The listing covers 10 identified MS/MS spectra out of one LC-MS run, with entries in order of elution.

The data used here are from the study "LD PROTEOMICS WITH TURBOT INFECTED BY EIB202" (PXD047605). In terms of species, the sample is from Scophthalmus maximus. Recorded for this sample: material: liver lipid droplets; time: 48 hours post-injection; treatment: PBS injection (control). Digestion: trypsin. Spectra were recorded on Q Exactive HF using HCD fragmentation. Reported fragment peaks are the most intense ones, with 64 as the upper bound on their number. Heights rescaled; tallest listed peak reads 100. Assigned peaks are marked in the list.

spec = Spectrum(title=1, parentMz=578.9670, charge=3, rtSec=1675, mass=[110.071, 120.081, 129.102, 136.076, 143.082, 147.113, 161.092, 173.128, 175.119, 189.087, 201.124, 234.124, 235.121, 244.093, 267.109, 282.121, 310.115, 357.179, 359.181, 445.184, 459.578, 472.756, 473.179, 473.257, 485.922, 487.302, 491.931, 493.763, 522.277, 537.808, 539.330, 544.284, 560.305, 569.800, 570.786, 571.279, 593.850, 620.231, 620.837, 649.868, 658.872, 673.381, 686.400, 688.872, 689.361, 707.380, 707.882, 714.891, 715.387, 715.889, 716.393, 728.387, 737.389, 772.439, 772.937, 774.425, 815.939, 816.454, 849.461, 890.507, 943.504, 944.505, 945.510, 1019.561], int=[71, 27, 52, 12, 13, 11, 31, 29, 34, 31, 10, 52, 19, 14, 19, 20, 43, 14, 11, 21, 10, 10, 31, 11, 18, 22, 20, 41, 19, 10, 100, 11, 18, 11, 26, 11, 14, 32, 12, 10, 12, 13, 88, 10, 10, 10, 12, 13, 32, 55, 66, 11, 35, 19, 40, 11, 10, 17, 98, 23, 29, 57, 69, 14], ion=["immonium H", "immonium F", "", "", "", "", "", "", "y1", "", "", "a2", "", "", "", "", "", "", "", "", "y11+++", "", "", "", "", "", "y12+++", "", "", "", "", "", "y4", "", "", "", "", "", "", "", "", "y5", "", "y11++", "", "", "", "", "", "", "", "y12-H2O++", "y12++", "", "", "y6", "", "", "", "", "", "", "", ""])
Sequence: NFPHSIQHTLQWAR
Probability correct: 90%

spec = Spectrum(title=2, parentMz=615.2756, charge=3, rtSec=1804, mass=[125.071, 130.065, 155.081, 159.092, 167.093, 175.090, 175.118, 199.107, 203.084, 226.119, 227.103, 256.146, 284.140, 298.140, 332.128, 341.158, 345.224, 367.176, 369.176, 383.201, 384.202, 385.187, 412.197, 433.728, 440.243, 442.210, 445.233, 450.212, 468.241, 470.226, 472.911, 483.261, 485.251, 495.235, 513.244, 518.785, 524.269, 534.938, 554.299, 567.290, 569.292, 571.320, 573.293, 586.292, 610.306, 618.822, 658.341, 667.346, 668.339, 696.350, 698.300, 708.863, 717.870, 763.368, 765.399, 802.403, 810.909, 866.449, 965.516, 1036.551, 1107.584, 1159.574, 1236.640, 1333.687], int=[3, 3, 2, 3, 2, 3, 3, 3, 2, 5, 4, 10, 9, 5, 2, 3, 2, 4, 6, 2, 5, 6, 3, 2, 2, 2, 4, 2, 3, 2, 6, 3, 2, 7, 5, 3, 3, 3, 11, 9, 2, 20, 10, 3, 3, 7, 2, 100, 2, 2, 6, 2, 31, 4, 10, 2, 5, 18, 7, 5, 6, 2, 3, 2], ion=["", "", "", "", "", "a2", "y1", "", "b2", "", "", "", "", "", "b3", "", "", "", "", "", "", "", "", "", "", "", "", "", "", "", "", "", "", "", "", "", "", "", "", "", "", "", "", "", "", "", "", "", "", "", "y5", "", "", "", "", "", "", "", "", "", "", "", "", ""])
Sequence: MAEIVEQMDVPEHC(cam)R
Probability correct: 90%

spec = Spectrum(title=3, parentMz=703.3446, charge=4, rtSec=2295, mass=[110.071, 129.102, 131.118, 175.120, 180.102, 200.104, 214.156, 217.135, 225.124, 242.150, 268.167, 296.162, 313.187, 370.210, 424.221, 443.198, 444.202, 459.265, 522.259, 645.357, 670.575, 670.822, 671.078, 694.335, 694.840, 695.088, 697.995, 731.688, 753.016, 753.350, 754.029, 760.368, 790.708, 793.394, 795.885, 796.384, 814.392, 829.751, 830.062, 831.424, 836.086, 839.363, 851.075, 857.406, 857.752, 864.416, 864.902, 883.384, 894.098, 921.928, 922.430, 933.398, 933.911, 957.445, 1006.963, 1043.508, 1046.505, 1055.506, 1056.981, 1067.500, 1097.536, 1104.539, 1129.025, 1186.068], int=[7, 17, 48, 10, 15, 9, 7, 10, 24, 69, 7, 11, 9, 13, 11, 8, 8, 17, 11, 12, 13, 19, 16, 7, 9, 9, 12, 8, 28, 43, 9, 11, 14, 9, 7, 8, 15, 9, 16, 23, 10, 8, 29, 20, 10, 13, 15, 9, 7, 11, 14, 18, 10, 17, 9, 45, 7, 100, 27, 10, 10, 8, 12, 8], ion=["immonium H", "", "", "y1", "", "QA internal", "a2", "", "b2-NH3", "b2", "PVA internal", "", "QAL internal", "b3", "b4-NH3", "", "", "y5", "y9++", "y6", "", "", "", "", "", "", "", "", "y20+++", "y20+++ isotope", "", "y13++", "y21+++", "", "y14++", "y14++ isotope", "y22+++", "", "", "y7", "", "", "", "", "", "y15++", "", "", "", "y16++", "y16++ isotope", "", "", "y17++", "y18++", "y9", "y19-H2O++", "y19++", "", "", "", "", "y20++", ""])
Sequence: LQQALM(ox)PVADHATC(cam)SKPDWWGGAVR
Probability correct: 99%

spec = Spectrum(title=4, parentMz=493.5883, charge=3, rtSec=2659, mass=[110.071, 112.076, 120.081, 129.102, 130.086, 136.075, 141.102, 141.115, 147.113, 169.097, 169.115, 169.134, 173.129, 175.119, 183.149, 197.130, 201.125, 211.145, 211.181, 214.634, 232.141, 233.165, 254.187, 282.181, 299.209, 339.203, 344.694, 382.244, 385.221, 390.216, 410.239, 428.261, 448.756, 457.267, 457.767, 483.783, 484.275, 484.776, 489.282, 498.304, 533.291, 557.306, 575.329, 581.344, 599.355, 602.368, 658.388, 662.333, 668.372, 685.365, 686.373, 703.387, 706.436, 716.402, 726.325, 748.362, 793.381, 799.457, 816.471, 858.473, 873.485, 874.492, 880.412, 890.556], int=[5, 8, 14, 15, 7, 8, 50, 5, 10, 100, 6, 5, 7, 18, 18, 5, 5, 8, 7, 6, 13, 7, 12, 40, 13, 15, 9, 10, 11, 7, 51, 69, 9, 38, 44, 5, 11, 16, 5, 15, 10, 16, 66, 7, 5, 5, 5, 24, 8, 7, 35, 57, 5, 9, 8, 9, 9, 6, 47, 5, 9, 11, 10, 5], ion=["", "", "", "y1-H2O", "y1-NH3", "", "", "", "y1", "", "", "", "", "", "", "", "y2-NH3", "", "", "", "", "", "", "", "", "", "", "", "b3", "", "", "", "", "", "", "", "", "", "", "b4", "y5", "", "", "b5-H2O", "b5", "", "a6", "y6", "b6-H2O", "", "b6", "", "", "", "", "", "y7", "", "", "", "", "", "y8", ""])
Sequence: RDLLTSMESDLAK
Probability correct: 90%

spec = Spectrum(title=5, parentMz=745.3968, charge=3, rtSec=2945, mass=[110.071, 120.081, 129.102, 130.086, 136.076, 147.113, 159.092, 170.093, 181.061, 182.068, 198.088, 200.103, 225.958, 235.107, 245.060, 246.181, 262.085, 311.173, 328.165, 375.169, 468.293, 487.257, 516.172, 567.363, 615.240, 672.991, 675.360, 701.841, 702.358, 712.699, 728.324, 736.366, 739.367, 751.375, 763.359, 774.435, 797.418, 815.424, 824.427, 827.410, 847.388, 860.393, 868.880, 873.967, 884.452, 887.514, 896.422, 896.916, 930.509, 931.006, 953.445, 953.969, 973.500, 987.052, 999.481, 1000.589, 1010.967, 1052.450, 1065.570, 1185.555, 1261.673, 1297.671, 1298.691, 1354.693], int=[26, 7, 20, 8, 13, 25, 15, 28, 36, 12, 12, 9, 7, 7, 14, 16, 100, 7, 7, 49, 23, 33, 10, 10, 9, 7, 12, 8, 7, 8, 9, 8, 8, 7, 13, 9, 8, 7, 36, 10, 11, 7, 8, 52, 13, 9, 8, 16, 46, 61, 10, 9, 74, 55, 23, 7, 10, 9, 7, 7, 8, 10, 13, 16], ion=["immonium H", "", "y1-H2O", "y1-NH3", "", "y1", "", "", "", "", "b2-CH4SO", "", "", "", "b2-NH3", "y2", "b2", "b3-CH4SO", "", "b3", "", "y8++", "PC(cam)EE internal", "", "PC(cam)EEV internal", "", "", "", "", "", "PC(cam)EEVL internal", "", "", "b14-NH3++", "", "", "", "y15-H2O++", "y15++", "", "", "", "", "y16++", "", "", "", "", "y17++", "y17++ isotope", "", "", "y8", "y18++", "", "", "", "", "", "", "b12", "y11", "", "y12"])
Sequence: NM(ox)LLVGVHGPQVPC(cam)EEVLVK
Probability correct: 90%

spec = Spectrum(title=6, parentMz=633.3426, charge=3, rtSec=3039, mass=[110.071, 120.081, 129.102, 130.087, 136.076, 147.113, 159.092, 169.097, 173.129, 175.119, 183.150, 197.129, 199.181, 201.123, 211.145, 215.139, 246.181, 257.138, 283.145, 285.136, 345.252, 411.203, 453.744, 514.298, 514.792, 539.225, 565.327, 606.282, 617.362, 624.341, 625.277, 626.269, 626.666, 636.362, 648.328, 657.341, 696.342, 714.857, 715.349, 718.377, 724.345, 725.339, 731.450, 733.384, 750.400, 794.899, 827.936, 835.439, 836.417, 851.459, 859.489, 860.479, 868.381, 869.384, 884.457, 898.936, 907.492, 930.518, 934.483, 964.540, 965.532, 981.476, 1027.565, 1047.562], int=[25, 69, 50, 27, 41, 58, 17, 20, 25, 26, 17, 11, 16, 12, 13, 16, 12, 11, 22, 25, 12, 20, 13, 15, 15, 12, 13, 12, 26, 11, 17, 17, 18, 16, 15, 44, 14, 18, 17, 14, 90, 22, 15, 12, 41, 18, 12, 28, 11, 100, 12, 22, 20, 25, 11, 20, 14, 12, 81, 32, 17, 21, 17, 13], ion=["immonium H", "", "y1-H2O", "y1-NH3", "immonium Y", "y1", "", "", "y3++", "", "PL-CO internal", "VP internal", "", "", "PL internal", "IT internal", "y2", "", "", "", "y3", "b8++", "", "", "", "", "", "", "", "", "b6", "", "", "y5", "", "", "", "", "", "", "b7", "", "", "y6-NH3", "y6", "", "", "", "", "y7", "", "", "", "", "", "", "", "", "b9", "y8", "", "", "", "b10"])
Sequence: MAIDHGVPLITNYQVVK
Probability correct: 99%
Further peaks fit a co-eluting peptide: GSDHAASLEPAELTELVR (3+), giving 175.119 is y1, 539.225 is b6, 617.362 is y5, 859.489 is y7, 868.381 is b9

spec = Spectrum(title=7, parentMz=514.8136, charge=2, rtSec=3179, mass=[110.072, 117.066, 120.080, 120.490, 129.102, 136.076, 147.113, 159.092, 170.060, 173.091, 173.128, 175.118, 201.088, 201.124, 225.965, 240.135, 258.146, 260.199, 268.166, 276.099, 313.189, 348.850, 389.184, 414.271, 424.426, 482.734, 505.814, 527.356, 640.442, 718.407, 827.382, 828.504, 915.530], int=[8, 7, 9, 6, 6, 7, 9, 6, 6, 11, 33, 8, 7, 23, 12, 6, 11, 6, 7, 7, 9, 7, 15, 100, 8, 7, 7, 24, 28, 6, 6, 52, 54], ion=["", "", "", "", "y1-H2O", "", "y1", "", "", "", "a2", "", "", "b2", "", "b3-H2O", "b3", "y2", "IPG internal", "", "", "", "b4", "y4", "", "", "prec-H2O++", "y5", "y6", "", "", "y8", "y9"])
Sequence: LSGMIIPGLK
Probability correct: 99%

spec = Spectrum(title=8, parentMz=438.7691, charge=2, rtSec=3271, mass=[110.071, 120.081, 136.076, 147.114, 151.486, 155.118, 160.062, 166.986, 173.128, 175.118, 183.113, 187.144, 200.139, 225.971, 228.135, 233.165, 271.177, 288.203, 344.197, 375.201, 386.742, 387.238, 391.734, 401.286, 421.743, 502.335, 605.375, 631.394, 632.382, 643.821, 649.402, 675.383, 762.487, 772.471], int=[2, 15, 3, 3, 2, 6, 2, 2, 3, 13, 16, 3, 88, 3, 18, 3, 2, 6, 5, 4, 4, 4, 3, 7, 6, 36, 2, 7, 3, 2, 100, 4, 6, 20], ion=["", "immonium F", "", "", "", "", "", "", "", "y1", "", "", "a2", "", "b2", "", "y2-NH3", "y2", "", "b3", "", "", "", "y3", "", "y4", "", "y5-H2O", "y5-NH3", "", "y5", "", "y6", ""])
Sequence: NLFTLIR
Probability correct: 99%

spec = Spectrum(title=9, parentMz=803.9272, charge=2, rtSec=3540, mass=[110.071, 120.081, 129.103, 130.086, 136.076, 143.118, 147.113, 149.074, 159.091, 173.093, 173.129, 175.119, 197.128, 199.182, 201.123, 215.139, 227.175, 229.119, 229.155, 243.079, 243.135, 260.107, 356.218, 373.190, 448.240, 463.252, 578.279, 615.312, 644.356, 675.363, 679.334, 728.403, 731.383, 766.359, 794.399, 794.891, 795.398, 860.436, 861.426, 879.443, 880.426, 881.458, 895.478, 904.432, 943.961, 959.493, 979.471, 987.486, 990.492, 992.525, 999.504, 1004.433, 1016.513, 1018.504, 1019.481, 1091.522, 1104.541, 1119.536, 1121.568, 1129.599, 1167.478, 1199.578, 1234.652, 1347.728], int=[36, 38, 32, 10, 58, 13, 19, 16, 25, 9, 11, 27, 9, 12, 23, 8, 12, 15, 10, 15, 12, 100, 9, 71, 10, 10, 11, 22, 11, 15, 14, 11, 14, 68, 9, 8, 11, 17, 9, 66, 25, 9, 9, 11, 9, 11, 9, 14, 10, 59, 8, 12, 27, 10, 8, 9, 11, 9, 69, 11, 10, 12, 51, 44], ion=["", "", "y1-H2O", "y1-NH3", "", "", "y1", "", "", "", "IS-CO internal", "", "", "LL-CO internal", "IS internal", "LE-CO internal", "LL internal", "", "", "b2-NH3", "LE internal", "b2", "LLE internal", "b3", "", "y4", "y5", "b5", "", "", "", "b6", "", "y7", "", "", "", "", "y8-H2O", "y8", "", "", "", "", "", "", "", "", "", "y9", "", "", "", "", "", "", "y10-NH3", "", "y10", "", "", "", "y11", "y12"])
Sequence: MQLLEIISTDQTSK
Probability correct: 90%

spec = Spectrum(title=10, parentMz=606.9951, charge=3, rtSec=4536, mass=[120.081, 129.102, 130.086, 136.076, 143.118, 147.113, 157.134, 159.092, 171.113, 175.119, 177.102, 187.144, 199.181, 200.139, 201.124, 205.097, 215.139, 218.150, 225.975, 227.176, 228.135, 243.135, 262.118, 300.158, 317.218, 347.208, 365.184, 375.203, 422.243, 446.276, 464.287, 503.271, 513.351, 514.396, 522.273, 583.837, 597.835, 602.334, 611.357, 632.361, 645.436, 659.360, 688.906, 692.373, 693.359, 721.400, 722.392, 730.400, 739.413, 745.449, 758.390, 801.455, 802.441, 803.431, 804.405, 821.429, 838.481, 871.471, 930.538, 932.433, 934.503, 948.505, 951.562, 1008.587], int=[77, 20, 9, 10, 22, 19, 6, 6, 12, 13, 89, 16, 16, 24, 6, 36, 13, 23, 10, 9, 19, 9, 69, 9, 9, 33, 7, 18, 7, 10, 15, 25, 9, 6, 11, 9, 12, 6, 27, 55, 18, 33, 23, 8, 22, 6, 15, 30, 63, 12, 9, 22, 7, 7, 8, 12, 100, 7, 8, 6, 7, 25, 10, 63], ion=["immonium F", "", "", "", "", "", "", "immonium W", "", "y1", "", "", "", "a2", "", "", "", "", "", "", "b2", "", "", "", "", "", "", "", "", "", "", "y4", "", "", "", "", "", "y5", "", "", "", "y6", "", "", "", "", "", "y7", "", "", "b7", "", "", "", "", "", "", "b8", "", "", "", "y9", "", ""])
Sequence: NLLVNM(ox)GLFAAGVWAAR
Probability correct: 99%
Further peaks fit a co-eluting peptide: GFGLVQFFVAK (2+), giving 147.113 is y1, 205.097 is b2, 218.150 is y2, 262.118 is b3, 317.218 is y3, 375.203 is b4, 464.287 is y4, 611.357 is y5, 739.413 is y6, 838.481 is y7, 951.562 is y8, 1008.587 is y9